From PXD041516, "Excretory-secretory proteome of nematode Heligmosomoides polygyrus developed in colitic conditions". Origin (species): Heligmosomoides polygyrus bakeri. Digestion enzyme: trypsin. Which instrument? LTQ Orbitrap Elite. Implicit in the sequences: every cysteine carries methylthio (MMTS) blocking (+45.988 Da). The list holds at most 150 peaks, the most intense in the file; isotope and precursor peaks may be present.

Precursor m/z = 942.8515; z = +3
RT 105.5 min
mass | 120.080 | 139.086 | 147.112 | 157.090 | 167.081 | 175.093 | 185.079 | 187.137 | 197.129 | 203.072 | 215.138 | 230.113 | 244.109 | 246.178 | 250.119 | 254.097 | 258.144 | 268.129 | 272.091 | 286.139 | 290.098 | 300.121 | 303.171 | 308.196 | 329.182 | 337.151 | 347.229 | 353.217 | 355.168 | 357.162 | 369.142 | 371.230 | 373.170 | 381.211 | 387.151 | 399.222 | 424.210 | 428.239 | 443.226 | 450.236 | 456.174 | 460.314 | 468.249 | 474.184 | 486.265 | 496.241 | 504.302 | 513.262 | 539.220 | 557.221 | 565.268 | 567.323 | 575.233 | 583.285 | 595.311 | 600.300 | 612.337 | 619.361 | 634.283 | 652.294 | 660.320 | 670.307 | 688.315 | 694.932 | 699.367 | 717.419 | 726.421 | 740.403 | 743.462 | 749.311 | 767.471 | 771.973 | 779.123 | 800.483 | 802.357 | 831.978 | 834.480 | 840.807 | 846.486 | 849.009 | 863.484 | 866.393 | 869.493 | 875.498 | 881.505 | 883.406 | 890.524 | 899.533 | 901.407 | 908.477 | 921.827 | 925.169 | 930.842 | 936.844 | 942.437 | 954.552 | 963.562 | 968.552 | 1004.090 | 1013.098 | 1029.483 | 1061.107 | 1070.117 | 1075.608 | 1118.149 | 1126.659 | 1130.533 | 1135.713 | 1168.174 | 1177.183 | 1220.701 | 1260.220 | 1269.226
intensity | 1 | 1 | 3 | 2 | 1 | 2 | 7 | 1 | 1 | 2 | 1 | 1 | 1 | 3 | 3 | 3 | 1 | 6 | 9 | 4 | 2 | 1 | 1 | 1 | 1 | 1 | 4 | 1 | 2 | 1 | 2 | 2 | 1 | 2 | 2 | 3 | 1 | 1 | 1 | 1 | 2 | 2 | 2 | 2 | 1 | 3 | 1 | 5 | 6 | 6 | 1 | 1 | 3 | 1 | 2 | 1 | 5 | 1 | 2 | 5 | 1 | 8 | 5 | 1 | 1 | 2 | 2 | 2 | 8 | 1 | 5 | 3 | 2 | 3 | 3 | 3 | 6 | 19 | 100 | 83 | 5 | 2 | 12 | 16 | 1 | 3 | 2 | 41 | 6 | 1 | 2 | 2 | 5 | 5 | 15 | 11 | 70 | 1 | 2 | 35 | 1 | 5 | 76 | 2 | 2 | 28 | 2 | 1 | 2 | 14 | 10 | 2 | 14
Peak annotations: 147.11 -> y1+; 246.18 -> y2+; 347.23 -> y3+; 460.31 -> y4+; 1135.71 -> y11+; 694.93 -> y13++; 743.46 -> y14++; 771.97 -> y15++; 800.48 -> y16++; 849.01 -> y17++; 899.53 -> y18++; 963.56 -> y19++; 1013.10 -> y20++; 1070.12 -> y21++; 1126.66 -> y22++; 1177.18 -> y23++; 1220.70 -> y24++; 1269.23 -> y25++; 846.49 -> y25+++; 875.50 -> y26+++; 290.10 -> b3+; 387.15 -> b4+; 474.18 -> b5+; 575.23 -> b6+; 688.32 -> b7+; 802.36 -> b8+; 1029.48 -> b10+; 1130.53 -> b11+; 890.52 -> y18-H2O++; 954.55 -> y19-H2O++; 1004.09 -> y20-H2O++; 1061.11 -> y21-H2O++; 1118.15 -> y22-NH3++; 1168.17 -> y23-H2O++; 1260.22 -> y25-H2O++; 272.09 -> b3-H2O+; 369.14 -> b4-H2O+; 456.17 -> b5-H2O+; 557.22 -> b6-H2O+; 670.31 -> b7-H2O+; 660.32 -> a7+; 936.84 -> precursor-H2O+++; 197.13 -> int(PV); 215.14 -> int(TL); 230.11 -> int(QT); 268.13 -> int(PST-H2O); 286.14 -> int(PST); 308.20 -> int(PPL); 329.18 -> int(TLN); 373.17 -> int(SPST); 399.22 -> int(PSTL); 443.23 -> int(NVQT); 612.34 -> int(PSTLNV)
ID: DSSPSTLNVQTPGGPPRPVATPPLLTVK
Confidence: confident, 99%
Bonds covered: 19 of 27 | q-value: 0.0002 | Protein match: Basement membrane proteoglycan (HPBE_LOCUS6494, A0A183FI25) | Location: 331-358 | Organism: Heligmosomoides polygyrus | Measured neutral mass: 2825.533 Da | Residues the ladder does not order: D1-S2, P16-R17, P18-L24